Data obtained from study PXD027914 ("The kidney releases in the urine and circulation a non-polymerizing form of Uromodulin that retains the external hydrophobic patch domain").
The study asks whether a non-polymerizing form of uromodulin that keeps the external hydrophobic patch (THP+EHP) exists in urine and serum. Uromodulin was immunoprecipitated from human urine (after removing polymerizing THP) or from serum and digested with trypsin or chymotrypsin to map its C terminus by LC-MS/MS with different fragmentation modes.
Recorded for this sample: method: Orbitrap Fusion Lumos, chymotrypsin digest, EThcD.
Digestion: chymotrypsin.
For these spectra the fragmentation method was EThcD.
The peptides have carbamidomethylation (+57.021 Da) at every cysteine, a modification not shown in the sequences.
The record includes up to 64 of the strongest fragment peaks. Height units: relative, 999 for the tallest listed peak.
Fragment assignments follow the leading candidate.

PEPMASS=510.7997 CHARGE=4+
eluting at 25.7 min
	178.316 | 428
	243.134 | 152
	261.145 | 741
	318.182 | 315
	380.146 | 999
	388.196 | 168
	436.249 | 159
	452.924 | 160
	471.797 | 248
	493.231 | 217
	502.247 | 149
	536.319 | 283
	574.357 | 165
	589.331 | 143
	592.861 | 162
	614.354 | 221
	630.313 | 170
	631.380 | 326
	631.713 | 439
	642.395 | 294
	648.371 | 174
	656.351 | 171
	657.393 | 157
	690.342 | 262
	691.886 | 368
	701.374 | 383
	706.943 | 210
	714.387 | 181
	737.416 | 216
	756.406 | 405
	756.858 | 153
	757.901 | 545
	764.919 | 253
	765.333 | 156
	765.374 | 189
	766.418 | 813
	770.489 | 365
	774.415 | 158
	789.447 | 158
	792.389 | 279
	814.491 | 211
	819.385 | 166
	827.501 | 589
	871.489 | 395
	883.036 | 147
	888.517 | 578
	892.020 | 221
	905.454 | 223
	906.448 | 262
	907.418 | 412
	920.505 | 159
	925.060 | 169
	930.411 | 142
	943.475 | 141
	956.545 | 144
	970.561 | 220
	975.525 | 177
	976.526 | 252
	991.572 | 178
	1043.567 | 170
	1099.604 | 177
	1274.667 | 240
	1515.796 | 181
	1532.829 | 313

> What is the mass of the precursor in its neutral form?
Computed: 2039.170 Da. Method: (m/z − 1.00728) × 4.

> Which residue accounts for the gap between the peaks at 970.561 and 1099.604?
Gap of 129.043 observed, consistent with residue mass 129.043 for glutamate (E).

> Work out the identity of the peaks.
b2+ = 243.134; c3-H+ = 388.196; c7++ = 471.797; c8++ = 536.319; c9++ = 592.861; z10++ = 614.354; z5+ = 630.313; c15+++ = 631.380; c15+++ M+1 = 631.713; c10++ = 642.395; c12++ = 770.489; c6+ = 814.491; z8+ = 970.561; z9+ = 1099.604

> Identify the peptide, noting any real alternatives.
LEERRIKEIVKKHSQF
Est. probability: 99%

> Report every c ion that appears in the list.
c6, c7, c8, c9, c10, c12 and c15.

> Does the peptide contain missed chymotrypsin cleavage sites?
1 in total, after L1.